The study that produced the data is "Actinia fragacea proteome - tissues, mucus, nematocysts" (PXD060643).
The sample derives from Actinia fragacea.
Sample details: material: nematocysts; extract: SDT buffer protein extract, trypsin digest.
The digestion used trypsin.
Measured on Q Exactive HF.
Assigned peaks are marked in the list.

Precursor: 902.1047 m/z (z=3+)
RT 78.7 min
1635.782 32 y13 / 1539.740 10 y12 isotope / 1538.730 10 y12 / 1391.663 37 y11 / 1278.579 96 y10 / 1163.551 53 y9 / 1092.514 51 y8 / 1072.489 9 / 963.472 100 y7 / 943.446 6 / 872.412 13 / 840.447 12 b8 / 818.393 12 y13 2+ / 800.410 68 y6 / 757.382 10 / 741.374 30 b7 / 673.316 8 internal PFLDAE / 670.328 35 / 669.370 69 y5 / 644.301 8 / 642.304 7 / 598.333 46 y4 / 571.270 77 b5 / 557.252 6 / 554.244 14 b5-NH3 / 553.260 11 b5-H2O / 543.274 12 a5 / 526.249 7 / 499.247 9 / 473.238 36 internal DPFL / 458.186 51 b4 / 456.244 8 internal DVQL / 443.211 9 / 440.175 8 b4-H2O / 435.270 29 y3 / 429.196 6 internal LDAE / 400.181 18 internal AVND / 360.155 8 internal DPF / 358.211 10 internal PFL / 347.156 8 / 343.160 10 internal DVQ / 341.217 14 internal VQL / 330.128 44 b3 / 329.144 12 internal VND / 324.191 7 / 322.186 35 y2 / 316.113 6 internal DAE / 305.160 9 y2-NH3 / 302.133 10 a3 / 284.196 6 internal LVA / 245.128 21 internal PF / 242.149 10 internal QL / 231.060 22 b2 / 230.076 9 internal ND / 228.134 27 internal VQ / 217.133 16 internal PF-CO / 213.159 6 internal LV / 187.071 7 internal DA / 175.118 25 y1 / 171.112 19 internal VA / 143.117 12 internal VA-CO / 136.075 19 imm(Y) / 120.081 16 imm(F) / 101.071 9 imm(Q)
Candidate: DDVQLVAVNDPFLDAEYMAYLFR
Confidence: high
PTMs: none | Molecular formula: C124H182N28O38S | Precursor error: +1.2 ppm | Matched intensity: 91% | Bond coverage: 19 of 22 | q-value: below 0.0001 | Protein: Glyceraldehyde-3-phosphate dehydrogenase (LOC116300146, A0A6P8I9T7) | Location: 25-47 | Observed mass: 2703.292 Da | Order not fixed by the main ion series: V6-A7, N9-D10